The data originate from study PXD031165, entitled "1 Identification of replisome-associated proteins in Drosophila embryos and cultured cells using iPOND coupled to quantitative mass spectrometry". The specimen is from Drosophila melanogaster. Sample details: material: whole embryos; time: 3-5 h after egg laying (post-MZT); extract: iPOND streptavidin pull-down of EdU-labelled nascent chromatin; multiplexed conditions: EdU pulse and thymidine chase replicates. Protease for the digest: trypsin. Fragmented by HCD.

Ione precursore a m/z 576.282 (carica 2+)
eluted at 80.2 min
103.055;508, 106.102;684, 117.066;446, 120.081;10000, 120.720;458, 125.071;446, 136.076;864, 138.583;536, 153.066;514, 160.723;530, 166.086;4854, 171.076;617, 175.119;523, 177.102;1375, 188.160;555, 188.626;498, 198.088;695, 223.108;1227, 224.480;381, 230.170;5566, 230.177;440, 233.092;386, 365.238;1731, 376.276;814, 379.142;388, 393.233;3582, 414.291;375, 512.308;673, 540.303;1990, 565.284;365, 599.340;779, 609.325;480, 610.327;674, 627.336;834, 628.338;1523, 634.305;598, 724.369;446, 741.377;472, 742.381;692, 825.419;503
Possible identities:
1. [TMT6plex]-YFSNTSGF [99%]
Chemical formula: C51[13C]4H75N10[15N]O16; Theoretical neutral mass: 1150.5498 Da; Share of listed intensity explained: 67%; Cleavages seen: 6 of 7; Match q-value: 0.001; From protein: U4/U6 small nuclear ribonucleoprotein Prp31 (Prp31, Q9VUM1); Species: Drosophila melanogaster; Observed mass: 1150.549 Da; Cleavage: one end was not made by the enzyme
Assignments:
103.055;508 (unknown), 106.102;684 (unknown), 117.066;446 (unknown), 120.081;10000 (immonium F), 120.720;458 (unknown), 125.071;446 (unknown), 136.076;864 (immonium Y), 138.583;536 (unknown), 153.066;514 (unknown), 160.723;530 (unknown), 166.086;4854 (y1), 171.076;617 (unknown), 175.119;523 (unknown), 177.102;1375 (unknown), 188.160;555 (unknown), 188.626;498 (unknown), 198.088;695 (unknown), 223.108;1227 (y2), 224.480;381 (unknown), 230.170;5566 (whole tag), 230.177;440 (unknown), 233.092;386 (unknown), 365.238;1731 (a1), 376.276;814 (unknown), 379.142;388 (unknown), 393.233;3582 (b1), 414.291;375 (unknown), 512.308;673 (a2), 540.303;1990 (b2), 565.284;365 (unknown), 599.340;779 (a3), 609.325;480 (b3-H2O), 610.327;674 (unknown), 627.336;834 (b3), 628.338;1523 (unknown), 634.305;598 (unknown), 724.369;446 (unknown), 741.377;472 (b4), 742.381;692 (unknown), 825.419;503 (unknown)